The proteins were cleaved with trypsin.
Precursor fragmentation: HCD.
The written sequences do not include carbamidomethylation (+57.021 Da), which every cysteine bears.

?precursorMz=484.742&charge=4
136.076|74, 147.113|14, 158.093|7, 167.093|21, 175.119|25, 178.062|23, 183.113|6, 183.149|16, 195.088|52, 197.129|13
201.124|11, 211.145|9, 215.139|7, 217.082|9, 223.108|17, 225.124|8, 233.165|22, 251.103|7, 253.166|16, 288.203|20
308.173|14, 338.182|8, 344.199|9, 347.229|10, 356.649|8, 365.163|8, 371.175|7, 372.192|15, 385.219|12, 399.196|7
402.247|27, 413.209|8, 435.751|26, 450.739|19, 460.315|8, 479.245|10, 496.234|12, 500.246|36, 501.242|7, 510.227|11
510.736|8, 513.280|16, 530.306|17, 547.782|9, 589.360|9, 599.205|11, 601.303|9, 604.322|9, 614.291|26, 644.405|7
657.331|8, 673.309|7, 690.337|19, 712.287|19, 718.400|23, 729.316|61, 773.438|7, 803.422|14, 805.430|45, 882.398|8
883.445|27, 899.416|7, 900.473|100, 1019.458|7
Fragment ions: 175.119 = y1, 288.203 = y2, 402.247 = y3, 530.306 = y4, 690.337 = y5, 803.422 = y6, 900.473 = y7, 450.739 = y7²⁺, 547.782 = y9²⁺, 604.322 = y10²⁺, 385.219 = b3, 500.246 = b4, 614.291 = b5, 729.316 = b6, 365.163 = b6²⁺, 899.416 = b8, 158.093 = y1-NH3, 513.280 = y4-NH3, 673.309 = y5-NH3, 883.445 = y7-NH3, 253.166 = b2-NH3, 712.287 = b6-NH3, 356.649 = b6-NH3²⁺, 882.398 = b8-NH3, 1019.458 = b9-NH3, 510.227 = b9-NH3²⁺, 167.093 = int(GH-CO), 183.149 = int(PL-CO), 195.088 = int(GH), 211.145 = int(PL), 308.173 = int(LGH), 371.175 = int(PLC)
Leading candidate: IRDDNDLGHPLCQNLR (prob. 0.99)
Mods: only the fixed ones
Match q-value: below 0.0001
Observed mass: 1934.939 Da
Residues whose order the peaks leave open: I1-D3